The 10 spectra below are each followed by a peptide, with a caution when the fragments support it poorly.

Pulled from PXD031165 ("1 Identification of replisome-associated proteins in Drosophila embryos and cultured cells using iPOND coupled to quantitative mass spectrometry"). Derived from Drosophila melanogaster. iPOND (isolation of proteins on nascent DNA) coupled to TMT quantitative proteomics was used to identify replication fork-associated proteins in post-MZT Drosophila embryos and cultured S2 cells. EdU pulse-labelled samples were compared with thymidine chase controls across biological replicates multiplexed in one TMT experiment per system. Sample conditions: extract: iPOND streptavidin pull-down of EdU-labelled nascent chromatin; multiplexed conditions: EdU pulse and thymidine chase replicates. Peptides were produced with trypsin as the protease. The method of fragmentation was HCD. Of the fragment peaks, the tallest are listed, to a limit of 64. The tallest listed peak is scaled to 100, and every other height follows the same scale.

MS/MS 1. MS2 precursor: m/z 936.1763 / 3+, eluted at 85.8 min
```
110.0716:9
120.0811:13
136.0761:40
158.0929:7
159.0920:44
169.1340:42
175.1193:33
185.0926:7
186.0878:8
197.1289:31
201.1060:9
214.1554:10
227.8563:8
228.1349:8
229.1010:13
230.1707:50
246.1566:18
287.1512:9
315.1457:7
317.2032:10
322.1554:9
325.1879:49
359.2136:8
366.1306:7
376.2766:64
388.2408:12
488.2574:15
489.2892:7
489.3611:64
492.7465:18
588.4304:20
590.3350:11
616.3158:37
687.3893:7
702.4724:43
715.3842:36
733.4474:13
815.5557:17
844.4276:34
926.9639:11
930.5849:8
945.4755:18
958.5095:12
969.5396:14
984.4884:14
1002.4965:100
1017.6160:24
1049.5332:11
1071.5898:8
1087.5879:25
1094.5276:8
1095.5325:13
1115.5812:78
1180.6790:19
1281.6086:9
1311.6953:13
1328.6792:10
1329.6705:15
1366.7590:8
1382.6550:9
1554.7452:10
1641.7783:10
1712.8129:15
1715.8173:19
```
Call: [TMT6plex]-EEQVETGLPVQWYSDINVIK[TMT6plex] picked at isotope +1
Confidence: 99%
Interpreted peaks:
136.0761  imm Y
159.0920  imm W
169.1340  int. PV-28
197.1289  int. PV
228.1349  int. QV
230.1707  tag ion
287.1512  int. QW-28
315.1457  int. QW
325.1879  int. PVQ
359.2136  b1
366.1306  int. YSD
376.2766  y1
488.2574  b2
489.3611  y2
588.4304  y3
616.3158  b3
687.3893  a4
702.4724  y4
715.3842  b4
815.5557  y5
844.4276  b5
930.5849  y6
945.4755  b6
984.4884  b7-18
1002.4965  b7
1017.6160  y7
1087.5879  a8
1115.5812  b8
1180.6790  y8
1311.6953  b10
1366.7590  y9

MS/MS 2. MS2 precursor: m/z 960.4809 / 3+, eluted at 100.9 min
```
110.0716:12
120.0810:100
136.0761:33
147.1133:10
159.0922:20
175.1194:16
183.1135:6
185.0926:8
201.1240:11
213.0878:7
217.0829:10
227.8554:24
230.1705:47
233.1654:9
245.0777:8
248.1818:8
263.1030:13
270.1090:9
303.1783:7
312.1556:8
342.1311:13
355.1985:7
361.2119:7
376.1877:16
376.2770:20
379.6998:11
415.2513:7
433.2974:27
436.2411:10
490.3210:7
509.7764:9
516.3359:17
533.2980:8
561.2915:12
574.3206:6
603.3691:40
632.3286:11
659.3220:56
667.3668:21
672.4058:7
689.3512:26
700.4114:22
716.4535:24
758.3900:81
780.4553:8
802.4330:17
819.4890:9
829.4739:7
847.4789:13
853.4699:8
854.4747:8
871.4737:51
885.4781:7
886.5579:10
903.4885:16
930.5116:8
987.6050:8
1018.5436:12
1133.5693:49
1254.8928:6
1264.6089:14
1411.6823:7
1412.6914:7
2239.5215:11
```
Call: [TMT6plex]-NAEDVLFDMFASEETGLISM[Oxidation]GK[TMT6plex] picked at isotope +1
Confidence: 99%
Interpreted peaks:
120.0810  imm F
183.1135  int. IS-18
201.1240  int. IS
217.0829  int. SE
230.1705  tag ion
245.0777  int. ED
263.1030  int. FD
376.1877  int. LFD
376.2770  y1
415.2513  b2
433.2974  y2
516.3359  y3-64
603.3691  y4-64
659.3220  b4
667.3668  y4
716.4535  y5-64
758.3900  b5
780.4553  y5
853.4699  b6-18
854.4747  b6-18+i
871.4737  b6
886.5579  y7-64
987.6050  y8-64
1018.5436  b7
1133.5693  b8
1264.6089  b9
1411.6823  b10
1412.6914  b10+i

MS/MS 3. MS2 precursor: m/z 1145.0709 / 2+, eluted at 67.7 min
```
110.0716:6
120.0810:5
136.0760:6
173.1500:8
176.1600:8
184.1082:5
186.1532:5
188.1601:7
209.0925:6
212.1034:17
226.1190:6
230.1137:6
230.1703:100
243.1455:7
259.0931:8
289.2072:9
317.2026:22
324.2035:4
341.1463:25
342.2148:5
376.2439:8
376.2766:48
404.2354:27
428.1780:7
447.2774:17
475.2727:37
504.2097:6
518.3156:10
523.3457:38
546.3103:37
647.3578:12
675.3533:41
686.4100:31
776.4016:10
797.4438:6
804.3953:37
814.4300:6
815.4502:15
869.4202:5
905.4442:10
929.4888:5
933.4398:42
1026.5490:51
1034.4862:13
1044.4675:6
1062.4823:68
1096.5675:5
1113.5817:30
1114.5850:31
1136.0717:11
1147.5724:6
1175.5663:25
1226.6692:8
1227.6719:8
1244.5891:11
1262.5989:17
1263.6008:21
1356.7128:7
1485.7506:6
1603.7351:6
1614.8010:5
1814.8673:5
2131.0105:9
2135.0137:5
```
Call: [TMT6plex]-SSAAEEEEISPNEYFK[TMT6plex] picked at isotope +1
Confidence: 99%
Interpreted peaks:
120.0810  imm F
136.0760  imm Y
184.1082  int. PN-28
212.1034  int. PN
230.1137  int. SAA
230.1703  tag ion
259.0931  int. EE
289.2072  a1
317.2026  b1
341.1463  int. PNE
376.2439  a2
376.2766  y1
404.2354  b2
428.1780  int. SPNE
447.2774  a3
475.2727  b3
504.2097  int. PNEY
518.3156  a4
523.3457  y2
546.3103  b4
647.3578  a5
675.3533  b5
686.4100  y3
776.4016  a6
797.4438  y4-18
804.3953  b6
815.4502  y4
905.4442  a7
929.4888  y5
933.4398  b7
1026.5490  y6
1034.4862  a8
1044.4675  b8-18
1062.4823  b8
1113.5817  y7
1114.5850  y7+i
1147.5724  a9
1175.5663  b9
1226.6692  y8
1227.6719  y8+i
1244.5891  b10-18
1262.5989  b10
1263.6008  b10+i

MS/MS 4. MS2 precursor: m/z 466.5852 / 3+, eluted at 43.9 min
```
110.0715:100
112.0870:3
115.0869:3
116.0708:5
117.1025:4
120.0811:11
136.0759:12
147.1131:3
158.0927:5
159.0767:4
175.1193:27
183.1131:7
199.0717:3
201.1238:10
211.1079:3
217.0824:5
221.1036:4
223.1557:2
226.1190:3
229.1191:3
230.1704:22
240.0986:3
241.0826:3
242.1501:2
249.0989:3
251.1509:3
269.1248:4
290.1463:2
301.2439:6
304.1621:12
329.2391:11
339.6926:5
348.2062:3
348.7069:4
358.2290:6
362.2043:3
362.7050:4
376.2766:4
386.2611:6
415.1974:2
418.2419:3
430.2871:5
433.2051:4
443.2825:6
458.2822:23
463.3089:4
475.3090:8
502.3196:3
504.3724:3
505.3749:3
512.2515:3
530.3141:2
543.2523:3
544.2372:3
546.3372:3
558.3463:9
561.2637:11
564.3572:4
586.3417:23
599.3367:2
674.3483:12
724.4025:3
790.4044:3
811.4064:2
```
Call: [TMT6plex]-VEQHLQEER picked at isotope +1
Confidence: 99%
Interpreted peaks:
110.0715  imm H
112.0870  imm R-17
158.0927  y1-17
175.1193  y1
223.1557  int. HL-28
230.1704  tag ion
242.1501  int. LQ
251.1509  int. HL
301.2439  a1
304.1621  y2
329.2391  b1
362.2043  b4^2
362.7050  b4^2+i
415.1974  y3-18
430.2871  a2
433.2051  y3
458.2822  b2
543.2523  y4-18
544.2372  y4-17
558.3463  a3
561.2637  y4
586.3417  b3
674.3483  y5
811.4064  y6

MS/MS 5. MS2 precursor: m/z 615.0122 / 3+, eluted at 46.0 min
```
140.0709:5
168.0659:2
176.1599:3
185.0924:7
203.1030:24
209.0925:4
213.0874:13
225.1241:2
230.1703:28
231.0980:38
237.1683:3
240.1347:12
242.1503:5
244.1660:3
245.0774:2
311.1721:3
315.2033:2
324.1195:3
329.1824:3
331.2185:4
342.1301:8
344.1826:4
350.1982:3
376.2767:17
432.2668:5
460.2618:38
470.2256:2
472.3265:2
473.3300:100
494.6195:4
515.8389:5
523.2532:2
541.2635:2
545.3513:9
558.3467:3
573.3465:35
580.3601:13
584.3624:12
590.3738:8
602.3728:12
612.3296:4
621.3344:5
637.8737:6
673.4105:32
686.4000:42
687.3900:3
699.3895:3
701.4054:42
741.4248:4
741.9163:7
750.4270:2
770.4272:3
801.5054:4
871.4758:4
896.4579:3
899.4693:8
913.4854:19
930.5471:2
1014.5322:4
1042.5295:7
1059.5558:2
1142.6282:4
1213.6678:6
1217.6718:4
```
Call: TEIQPDEK[TMT6plex]AEPK[TMT6plex]
Confidence: 99%
Interpreted peaks:
203.1030  a2
213.0874  b2-18
230.1703  tag ion
231.0980  b2
237.1683  y2^2
242.1503  int. IQ
245.0774  int. DE
324.1195  int. PDE-18
342.1301  int. PDE
344.1826  b3
376.2767  y1
473.3300  y2
515.8389  y5^2
558.3467  int. EK[TMT6plex]A
580.3601  y6^2
584.3624  y3-18
602.3728  y3
612.3296  b9-18^2
621.3344  b9^2
637.8737  y7^2
673.4105  y4
686.4000  y8^2
687.3900  int. EK[TMT6plex]AE
699.3895  int. PDEK[TMT6plex]
741.4248  y9-18^2
741.9163  y9-17^2
750.4270  y9^2
770.4272  int. PDEK[TMT6plex]A
899.4693  int. PDEK[TMT6plex]AE

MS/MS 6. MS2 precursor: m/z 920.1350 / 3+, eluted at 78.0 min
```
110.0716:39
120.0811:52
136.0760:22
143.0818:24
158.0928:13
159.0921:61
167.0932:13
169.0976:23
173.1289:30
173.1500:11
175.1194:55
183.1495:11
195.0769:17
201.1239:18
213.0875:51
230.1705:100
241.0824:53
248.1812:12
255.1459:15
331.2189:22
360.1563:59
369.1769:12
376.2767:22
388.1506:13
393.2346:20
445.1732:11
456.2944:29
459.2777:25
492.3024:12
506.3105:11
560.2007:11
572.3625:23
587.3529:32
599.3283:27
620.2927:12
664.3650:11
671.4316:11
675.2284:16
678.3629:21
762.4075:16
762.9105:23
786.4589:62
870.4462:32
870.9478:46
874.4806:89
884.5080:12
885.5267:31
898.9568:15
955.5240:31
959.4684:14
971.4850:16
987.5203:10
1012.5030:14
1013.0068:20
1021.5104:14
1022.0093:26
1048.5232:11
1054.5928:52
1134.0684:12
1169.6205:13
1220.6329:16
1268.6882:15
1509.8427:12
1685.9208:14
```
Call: [TMT6plex]-YVLTGRYDSAPATDGSGTALGWTVA
Confidence: 85%
Interpreted peaks:
136.0760  imm Y
159.0921  imm W
230.1705  tag ion
393.2346  b1
492.3024  b2
599.3283  b8^2
678.3629  b10^2
762.4075  b12^2
762.9105  b12^2+i
870.4462  b14^2
870.9478  b14^2+i
898.9568  b15^2
1012.5030  b18-18^2
1013.0068  b18-18^2+i
1021.5104  b18^2
1022.0093  b18^2+i

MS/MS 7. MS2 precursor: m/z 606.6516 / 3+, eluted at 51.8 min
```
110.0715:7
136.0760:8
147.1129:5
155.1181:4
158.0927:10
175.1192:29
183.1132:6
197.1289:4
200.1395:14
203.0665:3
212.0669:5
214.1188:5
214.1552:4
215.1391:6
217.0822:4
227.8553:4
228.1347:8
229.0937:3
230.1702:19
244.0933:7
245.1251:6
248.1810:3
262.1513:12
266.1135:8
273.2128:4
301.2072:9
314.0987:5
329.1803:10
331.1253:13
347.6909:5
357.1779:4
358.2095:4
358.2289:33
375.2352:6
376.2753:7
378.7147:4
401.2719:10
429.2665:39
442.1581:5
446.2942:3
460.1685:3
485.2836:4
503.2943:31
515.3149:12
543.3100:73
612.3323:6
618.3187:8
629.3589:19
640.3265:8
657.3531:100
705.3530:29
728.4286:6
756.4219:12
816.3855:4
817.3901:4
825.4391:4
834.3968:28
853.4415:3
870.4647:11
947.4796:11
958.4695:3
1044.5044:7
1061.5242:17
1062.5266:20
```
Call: [TMT6plex]-AGANNVNIESDQISR picked at isotope +1
Confidence: 99%
Interpreted peaks:
158.0927  y1-17
175.1192  y1
200.1395  int. NI-28
203.0665  int. SD
214.1188  int. NV
217.0822  int. ES
228.1347  int. NI
229.0937  int. NN
230.1702  tag ion
244.0933  int. DQ
245.1251  y2-17
262.1513  y2
273.2128  a1
301.2072  b1
329.1803  int. QIS
331.1253  int. SDQ
357.1779  int. NIE
358.2095  y3-17
358.2289  b2
375.2352  y3
401.2719  a3
429.2665  b3
460.1685  int. ESDQ
485.2836  y4-18
503.2943  y4
515.3149  a4
543.3100  b4
618.3187  y5
629.3589  a5
640.3265  b5-17
657.3531  b5
705.3530  y6
728.4286  a6
756.4219  b6
816.3855  y7-18
817.3901  y7-18+i
834.3968  y7
853.4415  b7-17
870.4647  b7
947.4796  y8
1044.5044  y9-17
1061.5242  y9
1062.5266  y9+i

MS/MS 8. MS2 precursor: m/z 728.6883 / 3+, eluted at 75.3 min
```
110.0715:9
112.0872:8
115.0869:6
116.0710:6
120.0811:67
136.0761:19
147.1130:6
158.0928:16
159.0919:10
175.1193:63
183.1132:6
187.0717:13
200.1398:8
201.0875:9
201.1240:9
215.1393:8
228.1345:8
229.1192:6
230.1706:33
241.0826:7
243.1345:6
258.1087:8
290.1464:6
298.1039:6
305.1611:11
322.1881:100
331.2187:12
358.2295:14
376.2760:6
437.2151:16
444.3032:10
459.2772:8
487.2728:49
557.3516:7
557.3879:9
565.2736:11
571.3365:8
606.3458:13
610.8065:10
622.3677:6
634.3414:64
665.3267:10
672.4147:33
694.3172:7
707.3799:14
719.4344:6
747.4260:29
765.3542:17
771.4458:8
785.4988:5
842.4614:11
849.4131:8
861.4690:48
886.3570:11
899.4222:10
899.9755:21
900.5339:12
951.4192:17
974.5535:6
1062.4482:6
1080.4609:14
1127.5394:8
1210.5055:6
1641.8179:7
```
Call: [TMT6plex]-QEFINLEEGEAEQFDR picked at isotope +1
Confidence: 99%
Interpreted peaks:
112.0872  imm R-17
120.0811  imm F
158.0928  y1-17
175.1193  y1
187.0717  int. EG
200.1398  int. IN-28
201.0875  int. EA
215.1393  int. LE-28
228.1345  int. IN
230.1706  tag ion
243.1345  int. LE
258.1087  int. EQ
290.1464  y2
358.2295  b1
437.2151  y3
459.2772  a2
487.2728  b2
565.2736  y4
606.3458  a3
634.3414  b3
694.3172  y5
719.4344  a4
747.4260  b4
765.3542  y6
861.4690  b5
951.4192  y8
974.5535  b6
1062.4482  y9-18
1080.4609  y9

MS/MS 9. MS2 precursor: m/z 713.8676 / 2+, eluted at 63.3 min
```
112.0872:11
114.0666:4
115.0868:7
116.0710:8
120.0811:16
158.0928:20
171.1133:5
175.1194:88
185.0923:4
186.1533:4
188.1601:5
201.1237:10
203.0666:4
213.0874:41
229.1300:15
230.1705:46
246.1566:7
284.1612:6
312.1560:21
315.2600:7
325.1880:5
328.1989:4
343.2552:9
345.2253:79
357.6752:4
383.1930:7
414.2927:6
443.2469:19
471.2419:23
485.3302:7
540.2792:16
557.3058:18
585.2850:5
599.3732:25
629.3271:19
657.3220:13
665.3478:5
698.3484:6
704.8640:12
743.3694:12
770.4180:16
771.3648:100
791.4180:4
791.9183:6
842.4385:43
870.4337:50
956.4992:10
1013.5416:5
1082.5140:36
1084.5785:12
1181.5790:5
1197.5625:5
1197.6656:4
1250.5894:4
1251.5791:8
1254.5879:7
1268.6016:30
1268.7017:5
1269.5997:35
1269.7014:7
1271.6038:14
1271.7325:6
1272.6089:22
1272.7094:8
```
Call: [TMT6plex]-N[Ammonia-loss]GSWGGVPDVAR
Confidence: 70%
Interpreted peaks:
112.0872  imm R-17
158.0928  y1-17
171.1133  int. VA
175.1194  y1
185.0923  int. PD-28
213.0874  int. PD
229.1300  y2-17
230.1705  tag ion
246.1566  y2
312.1560  int. VPD
328.1989  y3-17
345.2253  y3
383.1930  int. PDVA
443.2469  a3
471.2419  b3
540.2792  y5-17
557.3058  y5
629.3271  a4
657.3220  b4
704.8640  prec-18^2
743.3694  a6
770.4180  y8
771.3648  b6
842.4385  a7
870.4337  b7
956.4992  y9
1082.5140  b9
1181.5790  b10

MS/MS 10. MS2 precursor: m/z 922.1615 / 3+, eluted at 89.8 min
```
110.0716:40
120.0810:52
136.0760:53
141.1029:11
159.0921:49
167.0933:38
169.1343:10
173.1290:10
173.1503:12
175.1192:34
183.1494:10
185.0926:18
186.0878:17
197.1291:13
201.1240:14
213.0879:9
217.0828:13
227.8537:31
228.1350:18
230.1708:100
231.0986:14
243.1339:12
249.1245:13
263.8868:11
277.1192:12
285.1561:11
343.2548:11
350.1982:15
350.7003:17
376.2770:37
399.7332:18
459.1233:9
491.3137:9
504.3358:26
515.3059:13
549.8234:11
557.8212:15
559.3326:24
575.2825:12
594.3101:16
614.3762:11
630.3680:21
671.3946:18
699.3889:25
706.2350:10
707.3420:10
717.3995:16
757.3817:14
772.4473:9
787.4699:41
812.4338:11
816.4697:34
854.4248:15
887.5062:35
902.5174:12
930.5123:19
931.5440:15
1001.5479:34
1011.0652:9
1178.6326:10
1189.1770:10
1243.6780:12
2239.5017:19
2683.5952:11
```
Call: [TMT6plex]-SIEASVANLEITEFENPWQK[TMT6plex] picked at isotope +1
Confidence: 98%
Interpreted peaks:
120.0810  imm F
159.0921  imm W
230.1708  tag ion
285.1561  int. VAN
376.2770  y1
504.3358  y2
559.3326  b3
630.3680  b4
699.3889  b5-18
717.3995  b5
787.4699  y4
816.4697  b6
887.5062  b7
1001.5479  b8
1243.6780  b10